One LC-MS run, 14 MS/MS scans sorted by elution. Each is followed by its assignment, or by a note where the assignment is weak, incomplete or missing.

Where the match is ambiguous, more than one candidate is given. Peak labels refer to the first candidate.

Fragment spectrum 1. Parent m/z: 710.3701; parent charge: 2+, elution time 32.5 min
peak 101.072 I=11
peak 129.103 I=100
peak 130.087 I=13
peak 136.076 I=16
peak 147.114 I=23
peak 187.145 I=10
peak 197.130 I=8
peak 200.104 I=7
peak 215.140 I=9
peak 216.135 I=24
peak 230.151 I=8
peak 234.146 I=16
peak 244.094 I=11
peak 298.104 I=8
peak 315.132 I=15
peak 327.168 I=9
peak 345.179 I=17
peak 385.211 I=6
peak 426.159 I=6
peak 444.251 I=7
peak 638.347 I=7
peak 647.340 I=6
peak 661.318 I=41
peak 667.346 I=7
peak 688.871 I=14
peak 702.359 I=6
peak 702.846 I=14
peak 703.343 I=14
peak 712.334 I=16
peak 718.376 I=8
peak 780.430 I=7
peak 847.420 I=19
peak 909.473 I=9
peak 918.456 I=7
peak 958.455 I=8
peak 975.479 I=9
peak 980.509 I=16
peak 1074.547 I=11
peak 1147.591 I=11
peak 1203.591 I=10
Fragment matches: 101.072 [imm(Q)], 129.103 [y1-H2O], 130.087 [y1-NH3], 147.114 [y1], 216.135 [b2], 234.146 [y2], 327.168 [b3-H2O], 345.179 [b3], 444.251 [b4], 647.340 [y6], 718.376 [y7], 847.420 [y8], 958.455 [y9-NH3], 975.479 [y9], 1074.547 [y10], 1203.591 [y11]
Matches:
1. SKEVQEAANDLSK via the M+1 peak (confidence 90%)
Calculated monoisotopic mass: 1417.7049 Da; Source protein: Nucleolar protein 56 (SIK1, A0A1D8PU46); Taxon: Candida albicans; Measured neutral mass: 1418.726 Da (M+1 peak); Order not fixed by the main ion series: S1-K2, A8-L11

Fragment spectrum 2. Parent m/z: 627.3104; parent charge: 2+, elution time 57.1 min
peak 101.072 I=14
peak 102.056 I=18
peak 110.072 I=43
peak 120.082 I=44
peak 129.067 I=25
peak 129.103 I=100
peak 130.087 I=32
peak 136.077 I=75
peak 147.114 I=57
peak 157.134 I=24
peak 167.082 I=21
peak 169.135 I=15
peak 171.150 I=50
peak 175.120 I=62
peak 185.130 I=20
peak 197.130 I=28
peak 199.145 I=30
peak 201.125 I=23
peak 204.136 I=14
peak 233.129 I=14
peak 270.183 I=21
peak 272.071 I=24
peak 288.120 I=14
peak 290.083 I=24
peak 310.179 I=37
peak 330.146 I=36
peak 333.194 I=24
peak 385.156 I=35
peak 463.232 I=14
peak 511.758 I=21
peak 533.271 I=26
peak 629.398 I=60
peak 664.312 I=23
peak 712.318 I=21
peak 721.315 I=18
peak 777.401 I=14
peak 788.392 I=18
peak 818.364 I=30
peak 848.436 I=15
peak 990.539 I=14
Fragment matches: 102.056 [a1], 129.103 [y1-H2O], 130.087 [y1-NH3], 147.114 [y1], 204.136 [y2], 272.071 [b2-H2O], 290.083 [b2], 385.156 [b3-H2O], 533.271 [y7], 664.312 [y8], 777.401 [y9], 848.436 [y10]
Matches:
1. EC[Carbamidomethyl]LAIMGGSGAGK via the M+3 peak (confidence 90%)
Calculated monoisotopic mass: 1249.5795 Da; Source protein: ATP-dependent permease (ADP1, A0A1D8PT53); Taxon: Candida albicans; Measured neutral mass: 1252.606 Da (M+3 peak); Order not fixed by the main ion series: E1-C2, G7-A11

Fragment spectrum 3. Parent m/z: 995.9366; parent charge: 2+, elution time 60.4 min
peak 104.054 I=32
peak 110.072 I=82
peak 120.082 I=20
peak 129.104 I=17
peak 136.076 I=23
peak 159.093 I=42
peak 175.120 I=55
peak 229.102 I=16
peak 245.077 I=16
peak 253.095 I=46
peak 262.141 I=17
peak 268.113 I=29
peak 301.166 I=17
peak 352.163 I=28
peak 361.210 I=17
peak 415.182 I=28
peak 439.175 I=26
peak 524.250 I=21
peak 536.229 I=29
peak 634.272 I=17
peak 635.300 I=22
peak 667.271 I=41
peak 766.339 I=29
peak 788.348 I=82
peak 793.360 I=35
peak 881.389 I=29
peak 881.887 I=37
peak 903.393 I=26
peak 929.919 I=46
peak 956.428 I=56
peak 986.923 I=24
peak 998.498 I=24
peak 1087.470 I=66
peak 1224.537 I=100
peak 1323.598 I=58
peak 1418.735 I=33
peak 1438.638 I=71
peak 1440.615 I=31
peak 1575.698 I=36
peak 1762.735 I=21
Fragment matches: 104.054 [imm(M)], 110.072 [imm(H)], 136.076 [imm(Y)], 159.093 [imm(W)], 175.120 [y1], 229.102 [b2], 253.095 [int HD], 352.163 [int HDV], 415.182 [b3], 439.175 [int WHD], 536.229 [int PWHD], 635.300 [int PWHDV], 667.271 [b5], 766.339 [b6], 788.348 [y13^2], 793.360 [y7], 881.389 [y14^2], 881.887 [y14^2+i], 903.393 [b7], 929.919 [y15^2], 956.428 [y8], 986.923 [precursor-NH3^2], 1087.470 [y9], 1224.537 [y10], 1323.598 [y11], 1438.638 [y12], 1575.698 [y13]
Matches:
1. MPWHDVHMYTC[Carbamidomethyl]GQTAR via the M+1 peak (confidence 99%)
Calculated monoisotopic mass: 1988.8444 Da; Source protein: Phospholipase (PLD1, A0A1D8PF62); Taxon: Candida albicans; Measured neutral mass: 1989.859 Da (M+1 peak); Order not fixed by the main ion series: T10-A15

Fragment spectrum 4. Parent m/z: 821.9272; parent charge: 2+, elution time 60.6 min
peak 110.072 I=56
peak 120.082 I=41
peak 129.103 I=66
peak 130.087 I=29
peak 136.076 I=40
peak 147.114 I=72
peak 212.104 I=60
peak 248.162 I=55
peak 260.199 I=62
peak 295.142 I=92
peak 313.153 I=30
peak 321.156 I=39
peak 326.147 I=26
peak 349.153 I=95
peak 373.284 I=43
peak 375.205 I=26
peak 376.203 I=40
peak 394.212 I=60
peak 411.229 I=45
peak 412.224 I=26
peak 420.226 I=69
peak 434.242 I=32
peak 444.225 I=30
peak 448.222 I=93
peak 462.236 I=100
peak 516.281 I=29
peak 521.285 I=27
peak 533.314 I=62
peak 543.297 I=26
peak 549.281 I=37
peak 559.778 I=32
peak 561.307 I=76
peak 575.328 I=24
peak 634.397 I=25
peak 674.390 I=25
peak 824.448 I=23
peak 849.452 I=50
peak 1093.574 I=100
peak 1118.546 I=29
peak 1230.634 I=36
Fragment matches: 110.072 [imm(H)], 120.082 [imm(F)], 129.103 [y1-H2O], 130.087 [y1-NH3], 136.076 [imm(Y)], 147.114 [y1], 212.104 [b2], 248.162 [y2], 295.142 [b3-H2O], 313.153 [b3], 326.147 [int PNN], 394.212 [b4-H2O], 411.229 [y3], 412.224 [b4], 521.285 [a5], 549.281 [b5], 559.778 [b10^2], 849.452 [y7], 1093.574 [y9], 1118.546 [b10], 1230.634 [y10]
Matches:
1. NPTVHPFPNNIYTK via the M+1 peak (confidence 99%)
Calculated monoisotopic mass: 1640.8311 Da; Source protein: Mitochondrial 37S ribosomal protein MRPS35 (CAALFM_C205300CA, A0A1D8PHE0); Taxon: Candida albicans; Measured neutral mass: 1641.840 Da (M+1 peak); Order not fixed by the main ion series: N1-P2, P6-F7, P8-N10

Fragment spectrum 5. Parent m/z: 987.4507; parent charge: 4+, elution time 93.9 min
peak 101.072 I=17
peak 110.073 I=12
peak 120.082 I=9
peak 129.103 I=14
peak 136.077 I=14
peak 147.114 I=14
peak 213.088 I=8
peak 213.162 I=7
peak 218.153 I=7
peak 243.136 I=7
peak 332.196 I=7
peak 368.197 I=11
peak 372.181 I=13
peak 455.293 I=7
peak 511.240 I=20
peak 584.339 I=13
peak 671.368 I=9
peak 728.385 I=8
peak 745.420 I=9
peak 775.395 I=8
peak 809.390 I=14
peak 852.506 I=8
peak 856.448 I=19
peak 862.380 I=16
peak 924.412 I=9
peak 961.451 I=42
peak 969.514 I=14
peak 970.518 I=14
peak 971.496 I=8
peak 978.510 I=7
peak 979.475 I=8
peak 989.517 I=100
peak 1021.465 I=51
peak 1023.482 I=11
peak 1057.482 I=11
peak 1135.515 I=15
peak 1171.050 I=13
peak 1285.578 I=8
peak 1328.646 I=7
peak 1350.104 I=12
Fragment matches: 101.072 [imm(Q)], 110.073 [imm(H)], 120.082 [imm(F)], 129.103 [y1-H2O], 136.077 [imm(Y)], 147.114 [y1], 213.088 [int PD], 218.153 [y2], 243.136 [int EI], 332.196 [y3], 368.197 [int PGVN], 372.181 [int EEI], 511.240 [y9^2], 809.390 [y7], 862.380 [b7], 924.412 [y8], 961.451 [b8], 1021.465 [y9], 1135.515 [y10], 1171.050 [b20^2], 1285.578 [b22^2], 1328.646 [b12]
Matches:
1. YLTHMSEVPGVNPYEHEEIN[Deamidated]NDQLNPDSENFNAK via the M+1 peak (confidence 45%)
2. YLTHMSEVPGVN[Deamidated]PYEHEEINNDQLNPDSENFNAK via the M+1 peak (confidence 20%)
3. YLTHMSEVPGVNPYEHEEINN[Deamidated]DQLNPDSENFNAK via the M+1 peak (confidence 15%)
4. YLTHMSEVPGVNPYEHEEINNDQLNPDSENFNAK via the M+2 peak (confidence 5%)
A deamidated peptide is hard to tell from a heavier isotope of the unmodified one.
Source protein: Pleiotropic ABC efflux transporter of multiple drugs CDR1 (CDR1, Q5ANA3); Taxon: Candida albicans; Measured neutral mass: 3945.774 Da (M+1 peak)

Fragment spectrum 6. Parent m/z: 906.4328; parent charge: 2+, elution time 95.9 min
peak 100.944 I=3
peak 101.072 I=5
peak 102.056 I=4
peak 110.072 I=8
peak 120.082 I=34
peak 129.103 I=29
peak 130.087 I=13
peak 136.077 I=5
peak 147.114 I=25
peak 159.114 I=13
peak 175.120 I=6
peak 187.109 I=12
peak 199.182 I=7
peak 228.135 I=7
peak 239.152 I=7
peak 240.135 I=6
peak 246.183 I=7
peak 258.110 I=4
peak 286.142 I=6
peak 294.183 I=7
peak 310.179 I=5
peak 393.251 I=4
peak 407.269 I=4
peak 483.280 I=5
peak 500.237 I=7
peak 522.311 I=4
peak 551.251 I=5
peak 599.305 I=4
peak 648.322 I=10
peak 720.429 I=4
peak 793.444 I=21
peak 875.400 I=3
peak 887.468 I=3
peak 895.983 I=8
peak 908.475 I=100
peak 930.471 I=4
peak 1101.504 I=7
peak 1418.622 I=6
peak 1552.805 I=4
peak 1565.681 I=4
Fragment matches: 102.056 [imm(E)], 120.082 [imm(F)], 129.103 [y1-H2O], 130.087 [y1-NH3], 147.114 [y1], 159.114 [a2], 187.109 [b2], 246.183 [y2], 393.251 [y3], 648.322 [y10^2], 1418.622 [b12], 1565.681 [b13]
Matches:
1. SVVDDPDRFEEEFVK via the M+1 peak (confidence 85%)
2. anything else (confidence 15%)
Calculated monoisotopic mass: 1809.8421 Da; Source protein: Alpha-1,4 glucan phosphorylase (GPH1, A0A1D8PQQ3); Taxon: Candida albicans; Measured neutral mass: 1810.851 Da (M+1 peak); Order not fixed by the main ion series: S1-V2, V3-D5, P6-E12

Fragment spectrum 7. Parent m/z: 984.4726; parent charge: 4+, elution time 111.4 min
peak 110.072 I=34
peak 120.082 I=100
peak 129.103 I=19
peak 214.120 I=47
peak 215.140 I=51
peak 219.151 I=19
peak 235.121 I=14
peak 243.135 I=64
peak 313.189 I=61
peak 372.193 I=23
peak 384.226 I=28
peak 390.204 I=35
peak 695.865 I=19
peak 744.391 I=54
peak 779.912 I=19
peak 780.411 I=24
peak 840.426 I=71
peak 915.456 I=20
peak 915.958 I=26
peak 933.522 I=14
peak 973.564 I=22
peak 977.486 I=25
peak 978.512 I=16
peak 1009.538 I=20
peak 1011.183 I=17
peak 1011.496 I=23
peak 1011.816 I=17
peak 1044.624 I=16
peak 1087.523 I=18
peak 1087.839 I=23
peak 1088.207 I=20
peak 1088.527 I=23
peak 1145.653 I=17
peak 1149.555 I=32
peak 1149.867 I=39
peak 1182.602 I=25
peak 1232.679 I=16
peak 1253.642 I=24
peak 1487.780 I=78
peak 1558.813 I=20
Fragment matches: 110.072 [imm(H)], 120.082 [imm(F)], 215.140 [a2], 243.135 [b2], 313.189 [int SKP], 372.193 [y7^2], 390.204 [b3], 840.426 [y8], 915.456 [y16^2], 915.958 [y16^2+i], 977.486 [y9]
Matches:
1. ELFVNANDGSNEGIYHESKPFFSVQFHPESTPGPR via the M+1 peak (confidence 50%)
2. anything else (confidence 50%)
Measured neutral mass: 3933.861 Da (M+1 peak)

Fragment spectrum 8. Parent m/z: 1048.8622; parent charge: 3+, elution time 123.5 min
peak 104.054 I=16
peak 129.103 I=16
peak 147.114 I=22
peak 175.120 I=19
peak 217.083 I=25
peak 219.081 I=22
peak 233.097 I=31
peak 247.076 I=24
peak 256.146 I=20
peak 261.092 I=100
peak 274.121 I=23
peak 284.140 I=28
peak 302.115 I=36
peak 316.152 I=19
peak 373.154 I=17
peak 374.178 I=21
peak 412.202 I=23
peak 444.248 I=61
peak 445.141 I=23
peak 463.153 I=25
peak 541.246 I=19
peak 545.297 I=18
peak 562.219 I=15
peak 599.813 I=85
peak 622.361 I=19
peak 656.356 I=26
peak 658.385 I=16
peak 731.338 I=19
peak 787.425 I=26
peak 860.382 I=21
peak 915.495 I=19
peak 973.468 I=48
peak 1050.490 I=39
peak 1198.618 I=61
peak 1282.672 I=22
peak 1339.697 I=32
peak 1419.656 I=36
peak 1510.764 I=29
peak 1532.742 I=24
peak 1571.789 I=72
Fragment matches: 104.054 [imm(M)], 129.103 [y1-H2O], 147.114 [y1], 412.202 [int PWQ], 444.248 [y4], 541.246 [int PWQE], 545.297 [y5], 599.813 [y10^2], 656.356 [y11^2], 658.385 [y6], 787.425 [y7], 1198.618 [y10]
Matches:
1. QDQQ[Deamidated]TLIDELKSRM[Oxidation]ELPWQELTPAEK via the M+1 peak (confidence 35%)
2. QDQ[Deamidated]QTLIDELKSRM[Oxidation]ELPWQELTPAEK via the M+1 peak (confidence 30%)
3. QDQQTLIDELKSRM[Oxidation]ELPWQELTPAEK via the M+2 peak (confidence 15%)
4. Q[Deamidated]DQQTLIDELKSRM[Oxidation]ELPWQELTPAEK via the M+1 peak (confidence 10%)
A deamidated peptide is hard to tell from a heavier isotope of the unmodified one.
Source protein: Cytochrome c oxidase subunit Va (COX5, Q5APK5); Taxon: Candida albicans; Measured neutral mass: 3143.565 Da (M+1 peak)

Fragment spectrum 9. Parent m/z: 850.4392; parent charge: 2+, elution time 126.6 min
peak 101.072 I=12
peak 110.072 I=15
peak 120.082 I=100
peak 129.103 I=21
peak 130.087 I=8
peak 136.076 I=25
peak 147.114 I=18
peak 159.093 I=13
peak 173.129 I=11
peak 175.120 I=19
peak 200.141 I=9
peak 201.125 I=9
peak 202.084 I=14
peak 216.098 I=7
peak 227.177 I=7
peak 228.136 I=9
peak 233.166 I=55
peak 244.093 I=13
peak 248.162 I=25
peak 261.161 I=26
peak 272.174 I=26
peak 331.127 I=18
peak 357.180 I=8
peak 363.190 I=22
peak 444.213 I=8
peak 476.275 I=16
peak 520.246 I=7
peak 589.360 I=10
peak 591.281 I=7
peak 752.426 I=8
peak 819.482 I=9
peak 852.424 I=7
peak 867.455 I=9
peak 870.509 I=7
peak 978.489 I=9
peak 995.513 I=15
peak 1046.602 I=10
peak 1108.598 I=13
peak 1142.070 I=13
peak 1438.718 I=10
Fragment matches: 101.072 [imm(Q)], 120.082 [imm(F)], 129.103 [y1-H2O], 130.087 [y1-NH3], 136.076 [imm(Y)], 147.114 [y1], 173.129 [int LS-CO], 201.125 [int LS], 202.084 [int SN], 216.098 [int NE-CO], 227.177 [int LI], 233.166 [a2], 244.093 [int NE], 248.162 [y2], 261.161 [b2], 331.127 [int SNE], 357.180 [int NEI], 363.190 [y3], 444.213 [int LSNE], 476.275 [y4], 520.246 [int IQDY], 589.360 [y5], 591.281 [b5], 752.426 [y6], 867.455 [y7], 978.489 [y8-NH3], 995.513 [y8], 1108.598 [y9], 1438.718 [y12]
Matches:
1. FLSNEIQDYLIDTK via the M+1 peak (confidence 99%)
Calculated monoisotopic mass: 1697.8512 Da; Source protein: Actin-related protein 4 (ARP4, Q5AC48); Taxon: Candida albicans; Measured neutral mass: 1698.864 Da (M+1 peak); Order not fixed by the main ion series: F1-L2, S3-E5

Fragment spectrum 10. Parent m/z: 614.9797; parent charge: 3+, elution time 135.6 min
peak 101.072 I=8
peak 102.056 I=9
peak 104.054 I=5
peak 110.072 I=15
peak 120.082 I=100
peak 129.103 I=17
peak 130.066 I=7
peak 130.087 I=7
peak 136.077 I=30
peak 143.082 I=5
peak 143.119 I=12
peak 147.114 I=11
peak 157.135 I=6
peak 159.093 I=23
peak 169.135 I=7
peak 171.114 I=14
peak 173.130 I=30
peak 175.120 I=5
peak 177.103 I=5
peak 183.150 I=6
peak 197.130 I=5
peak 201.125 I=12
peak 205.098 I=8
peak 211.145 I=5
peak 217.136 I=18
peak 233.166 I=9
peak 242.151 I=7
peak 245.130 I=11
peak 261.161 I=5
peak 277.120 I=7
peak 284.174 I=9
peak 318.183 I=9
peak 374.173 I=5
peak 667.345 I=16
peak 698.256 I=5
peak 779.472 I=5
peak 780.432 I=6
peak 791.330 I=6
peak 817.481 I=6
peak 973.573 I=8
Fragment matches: 101.072 [imm(Q)], 102.056 [imm(E)], 120.082 [imm(F)], 129.103 [y1-H2O], 130.087 [y1-NH3], 136.077 [imm(Y)], 147.114 [y1], 159.093 [imm(W)], 173.130 [a2], 201.125 [b2], 277.120 [int FE], 667.345 [y5], 780.432 [y6]
Matches:
1. TVGDFELNWITQQYK via the M+1 peak (confidence 80%)
2. anything else (confidence 20%)
Measured neutral mass: 1841.917 Da (M+1 peak)

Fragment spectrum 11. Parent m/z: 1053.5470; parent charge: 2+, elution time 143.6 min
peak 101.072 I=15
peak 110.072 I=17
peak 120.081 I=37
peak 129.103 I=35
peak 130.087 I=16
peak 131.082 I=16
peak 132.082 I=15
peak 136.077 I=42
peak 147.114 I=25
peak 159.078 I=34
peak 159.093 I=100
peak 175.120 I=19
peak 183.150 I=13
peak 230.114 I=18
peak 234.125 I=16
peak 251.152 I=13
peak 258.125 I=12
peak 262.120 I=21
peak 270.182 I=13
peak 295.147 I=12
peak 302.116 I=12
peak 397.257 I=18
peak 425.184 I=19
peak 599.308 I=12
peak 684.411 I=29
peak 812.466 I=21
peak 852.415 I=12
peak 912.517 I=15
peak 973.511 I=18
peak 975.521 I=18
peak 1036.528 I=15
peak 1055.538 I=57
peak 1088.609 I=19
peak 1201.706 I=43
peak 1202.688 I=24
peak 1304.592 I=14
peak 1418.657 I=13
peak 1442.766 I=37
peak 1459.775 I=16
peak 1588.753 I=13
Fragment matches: 110.072 [imm(H)], 129.103 [y1-H2O], 130.087 [y1-NH3], 131.082 [a2], 136.077 [imm(Y)], 147.114 [y1], 159.078 [b2], 159.093 [imm(W)], 230.114 [b3], 251.152 [int HI], 258.125 [int AW], 270.182 [int GVL], 302.116 [int WD], 397.257 [y3], 812.466 [y7], 973.511 [y17^2], 975.521 [y8], 1088.609 [y9], 1201.706 [y10]
Matches:
1. SAAWDDTGVLLYSTLNHIK via the M+2 peak (confidence 90%)
Calculated monoisotopic mass: 2103.0637 Da; Source protein: Coatomer subunit alpha (CAALFM_C301720CA, A0A1D8PJB0); Taxon: Candida albicans; Measured neutral mass: 2105.079 Da (M+2 peak); Order not fixed by the main ion series: S1-A2, W4-V9, S13-N16, H17-I18

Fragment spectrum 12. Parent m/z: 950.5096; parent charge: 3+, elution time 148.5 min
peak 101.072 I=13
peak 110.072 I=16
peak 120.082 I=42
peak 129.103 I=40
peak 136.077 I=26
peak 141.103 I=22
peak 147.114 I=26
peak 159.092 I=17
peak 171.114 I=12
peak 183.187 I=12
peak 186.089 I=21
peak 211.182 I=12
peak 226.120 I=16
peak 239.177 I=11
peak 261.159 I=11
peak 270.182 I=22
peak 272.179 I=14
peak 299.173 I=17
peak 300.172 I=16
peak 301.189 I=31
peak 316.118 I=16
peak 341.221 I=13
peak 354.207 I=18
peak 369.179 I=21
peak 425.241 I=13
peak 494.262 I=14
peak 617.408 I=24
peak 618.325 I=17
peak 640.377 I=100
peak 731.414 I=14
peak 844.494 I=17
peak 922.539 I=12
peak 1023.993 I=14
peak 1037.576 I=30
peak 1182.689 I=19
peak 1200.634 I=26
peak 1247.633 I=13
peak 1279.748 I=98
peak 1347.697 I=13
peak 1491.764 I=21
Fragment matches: 101.072 [imm(Q)], 159.092 [imm(W)], 272.179 [a2], 300.172 [b2], 618.325 [y5], 640.377 [y11^2], 731.414 [y6], 844.494 [y7], 1182.689 [y10], 1279.748 [y11]
Matches:
1. IWNDLNNATLSNNVPPQLLLLSENR via the M+1 peak (confidence 80%)
2. anything else (confidence 20%)
Measured neutral mass: 2848.507 Da (M+1 peak)

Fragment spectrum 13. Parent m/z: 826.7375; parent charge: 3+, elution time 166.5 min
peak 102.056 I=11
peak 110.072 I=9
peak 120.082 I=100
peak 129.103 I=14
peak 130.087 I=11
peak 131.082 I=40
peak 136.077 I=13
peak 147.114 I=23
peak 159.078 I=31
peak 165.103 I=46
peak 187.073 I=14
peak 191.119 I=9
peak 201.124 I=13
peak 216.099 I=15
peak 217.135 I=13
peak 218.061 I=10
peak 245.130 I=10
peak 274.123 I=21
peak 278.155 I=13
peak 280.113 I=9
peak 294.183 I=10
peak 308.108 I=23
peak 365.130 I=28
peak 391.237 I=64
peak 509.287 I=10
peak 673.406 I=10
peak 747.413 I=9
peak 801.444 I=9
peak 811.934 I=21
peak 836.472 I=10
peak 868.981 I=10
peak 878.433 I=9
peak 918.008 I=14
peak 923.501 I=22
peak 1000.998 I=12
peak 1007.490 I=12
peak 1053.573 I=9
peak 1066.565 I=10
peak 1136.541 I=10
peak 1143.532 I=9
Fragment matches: 102.056 [imm(E)], 110.072 [imm(H)], 120.082 [imm(F)], 129.103 [y1-H2O], 130.087 [y1-NH3], 147.114 [y1], 280.113 [a2], 294.183 [y2], 308.108 [b2], 365.130 [b3], 391.237 [y3], 1143.532 [y10]
Matches:
1. FC[Carbamidomethyl]GLSIVSDILEHC[Carbamidomethyl]GPDSVPFK via the M+1 peak (confidence 90%)
Calculated monoisotopic mass: 2476.1767 Da; Source protein: TOG domain-containing protein (CAALFM_C108110WA, A0A1D8PEA9); Taxon: Candida albicans; Measured neutral mass: 2477.191 Da (M+1 peak); Order not fixed by the main ion series: F1-C2, L4-E12, H13-V19

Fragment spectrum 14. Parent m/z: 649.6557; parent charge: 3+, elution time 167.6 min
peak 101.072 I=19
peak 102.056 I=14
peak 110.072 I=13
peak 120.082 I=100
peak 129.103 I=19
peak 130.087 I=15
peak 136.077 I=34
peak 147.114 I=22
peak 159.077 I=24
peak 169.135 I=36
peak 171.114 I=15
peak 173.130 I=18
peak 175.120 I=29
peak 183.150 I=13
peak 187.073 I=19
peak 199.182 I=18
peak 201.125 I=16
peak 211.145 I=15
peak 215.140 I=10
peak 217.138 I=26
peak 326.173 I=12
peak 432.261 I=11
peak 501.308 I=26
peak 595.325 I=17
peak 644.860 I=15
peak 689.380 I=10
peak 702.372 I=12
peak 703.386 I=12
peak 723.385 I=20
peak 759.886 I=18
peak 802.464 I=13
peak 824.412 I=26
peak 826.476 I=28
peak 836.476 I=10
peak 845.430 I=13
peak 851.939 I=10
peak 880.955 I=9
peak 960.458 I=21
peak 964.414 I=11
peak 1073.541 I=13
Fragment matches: 101.072 [imm(Q)], 102.056 [imm(E)], 120.082 [imm(F)], 136.077 [imm(Y)], 159.077 [a2], 171.114 [int GL], 175.120 [y1], 187.073 [b2], 432.261 [y4], 595.325 [y5], 702.372 [y12^2], 723.385 [y6], 759.886 [y13^2], 824.412 [y14^2], 836.476 [y7], 880.955 [y15^2]
Matches:
1. DALEDDGLLFLQYSGLR + a sodium ion in place of a proton (+21.982 Da) (site open) (confidence 90%)
Source protein: Sphingolipid C9-methyltransferase (MTS1, Q5APD4); Taxon: Candida albicans; Measured neutral mass: 1945.945 Da

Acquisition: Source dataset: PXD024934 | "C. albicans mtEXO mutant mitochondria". Organism: Candida albicans. Recorded for this sample: material: isolated mitochondria; extract: FASP trypsin digest. The digesting enzyme was trypsin. How were the spectra acquired? On LTQ Orbitrap Elite, using HCD.